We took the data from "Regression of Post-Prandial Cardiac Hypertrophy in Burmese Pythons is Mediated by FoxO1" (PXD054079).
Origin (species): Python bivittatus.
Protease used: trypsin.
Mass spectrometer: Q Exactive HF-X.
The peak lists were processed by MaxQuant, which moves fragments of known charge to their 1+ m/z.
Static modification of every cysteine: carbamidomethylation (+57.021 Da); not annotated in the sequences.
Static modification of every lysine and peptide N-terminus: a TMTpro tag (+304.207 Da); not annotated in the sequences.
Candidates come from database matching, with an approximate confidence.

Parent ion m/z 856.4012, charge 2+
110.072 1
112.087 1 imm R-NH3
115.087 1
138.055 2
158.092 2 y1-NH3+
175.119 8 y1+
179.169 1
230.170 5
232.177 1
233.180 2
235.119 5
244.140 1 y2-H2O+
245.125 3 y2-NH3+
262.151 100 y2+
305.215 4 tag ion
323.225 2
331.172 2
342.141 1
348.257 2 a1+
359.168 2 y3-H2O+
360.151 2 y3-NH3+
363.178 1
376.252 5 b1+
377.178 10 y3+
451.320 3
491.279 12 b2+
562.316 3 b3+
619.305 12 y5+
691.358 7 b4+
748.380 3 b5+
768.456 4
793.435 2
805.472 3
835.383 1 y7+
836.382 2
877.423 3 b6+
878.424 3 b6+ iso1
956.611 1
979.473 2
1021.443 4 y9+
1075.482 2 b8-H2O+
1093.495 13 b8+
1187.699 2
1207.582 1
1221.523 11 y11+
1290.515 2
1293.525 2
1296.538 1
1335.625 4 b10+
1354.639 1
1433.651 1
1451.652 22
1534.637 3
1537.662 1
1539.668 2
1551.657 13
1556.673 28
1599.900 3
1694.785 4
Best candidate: ADAEGETDLEN(deam)SR [0.99]
Calculated mass: 1710.7869 Da | Explained intensity: 63% | Organism: Python bivittatus | Residues whose order the peaks leave open: T7-D8, L9-E10